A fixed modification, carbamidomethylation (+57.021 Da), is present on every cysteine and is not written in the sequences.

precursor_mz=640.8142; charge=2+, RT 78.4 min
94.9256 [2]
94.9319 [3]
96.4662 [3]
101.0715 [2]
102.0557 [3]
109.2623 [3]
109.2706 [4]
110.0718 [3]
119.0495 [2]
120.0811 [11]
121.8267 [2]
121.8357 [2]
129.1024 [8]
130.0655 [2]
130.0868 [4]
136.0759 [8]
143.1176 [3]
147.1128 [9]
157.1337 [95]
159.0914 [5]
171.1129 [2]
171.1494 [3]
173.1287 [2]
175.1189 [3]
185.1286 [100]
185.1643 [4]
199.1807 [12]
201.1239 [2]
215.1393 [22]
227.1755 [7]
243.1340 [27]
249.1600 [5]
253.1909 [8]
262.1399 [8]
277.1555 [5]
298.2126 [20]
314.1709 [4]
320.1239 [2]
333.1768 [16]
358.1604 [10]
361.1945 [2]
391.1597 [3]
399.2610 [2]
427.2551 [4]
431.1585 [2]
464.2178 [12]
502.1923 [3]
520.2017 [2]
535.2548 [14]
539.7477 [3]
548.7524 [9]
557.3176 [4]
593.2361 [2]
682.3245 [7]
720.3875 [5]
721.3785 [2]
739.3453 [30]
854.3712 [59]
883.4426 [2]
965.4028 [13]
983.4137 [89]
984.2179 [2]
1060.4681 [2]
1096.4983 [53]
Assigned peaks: 185.13 = b2; 157.13 = a2; 983.41 = y9; 854.37 = y8; 1096.50 = y10; 739.35 = y7; 243.13 = int. IE; 215.14 = int. IE-CO; 298.21 = b3; 333.18 = y3; 535.25 = y5; 965.40 = y9-H2O; 464.22 = y4; 199.18 = int. LI-CO; 120.08 = immonium F; 358.16 = int. IED; 548.75 = y10²⁺; 147.11 = y1; 129.10 = y1-H2O; 262.14 = y2; 682.32 = y6; 227.18 = int. LI; 130.09 = y1-NH3; 427.26 = b4; 391.16 = int. DGFA; 539.75 = y10-H2O²⁺; 102.06 = immonium E; 320.12 = int. DGF; 399.26 = a4
ID: ALIEDGFAMADK
Conf.: 99%
Mods: none | Theoretical neutral mass: 1279.6118 Da | Mass error: +1.6 ppm | Bonds covered: 10 of 11 | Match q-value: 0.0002 | Observed mass: 1279.614 Da | Order not fixed by the main ion series: A1-L2

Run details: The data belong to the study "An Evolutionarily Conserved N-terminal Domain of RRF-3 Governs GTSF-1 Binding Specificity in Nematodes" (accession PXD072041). The study's record names Caenorhabditis briggsae and Pristionchus pacificus. Conditions of this sample: material: whole animals (gravid adults); genotype: wild type; treatment: IgG control (rabbit IgG); time: adult; extract: immunoprecipitation. Protein digestion was performed with trypsin. Instrument = Q Exactive Plus; fragmentation = HCD.